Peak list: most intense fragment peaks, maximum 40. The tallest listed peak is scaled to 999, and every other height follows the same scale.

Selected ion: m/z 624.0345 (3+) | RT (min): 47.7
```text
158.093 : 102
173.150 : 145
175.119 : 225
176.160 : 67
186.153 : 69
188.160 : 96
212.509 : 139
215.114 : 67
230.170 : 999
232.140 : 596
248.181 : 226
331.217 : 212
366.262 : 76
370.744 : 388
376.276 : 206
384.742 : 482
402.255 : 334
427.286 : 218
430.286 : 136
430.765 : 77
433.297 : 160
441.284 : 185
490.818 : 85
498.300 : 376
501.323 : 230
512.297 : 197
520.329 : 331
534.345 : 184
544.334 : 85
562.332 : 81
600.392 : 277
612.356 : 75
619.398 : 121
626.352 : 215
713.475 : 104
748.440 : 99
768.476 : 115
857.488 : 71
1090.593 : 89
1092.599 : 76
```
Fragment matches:
y1	376.28
y2	433.30
y3	520.33
y4	619.40
y5	748.44
b1	331.22
b3 2+	402.26
b4 2+	430.77
b5 2+	512.30
b7 2+	626.35
whole tag	230.17
Likeliest peptide: [TMT6plex]-TK[TMT6plex]DGYVEVSGK[TMT6plex]
Probability correct: 99%
Modifications: a TMT 6/10/11-plex tag on the N-terminus, a TMT 6/10/11-plex tag on K2 and a TMT 6/10/11-plex tag on K11 | Chemical formula: C75[13C]12H143N16[15N]3O25 | Error: +0.0 ppm | Cleavages seen: 9 of 10 | From protein: Heat shock protein beta-8 (Hspb8, Q9JK92) | Measured neutral mass: 1869.082 Da

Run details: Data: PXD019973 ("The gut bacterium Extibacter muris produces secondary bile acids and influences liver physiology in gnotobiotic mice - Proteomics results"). Sample organism: Mus musculus. Experimental condition: material: liver. Protein digestion was performed with trypsin. The instrument was Q Exactive HF.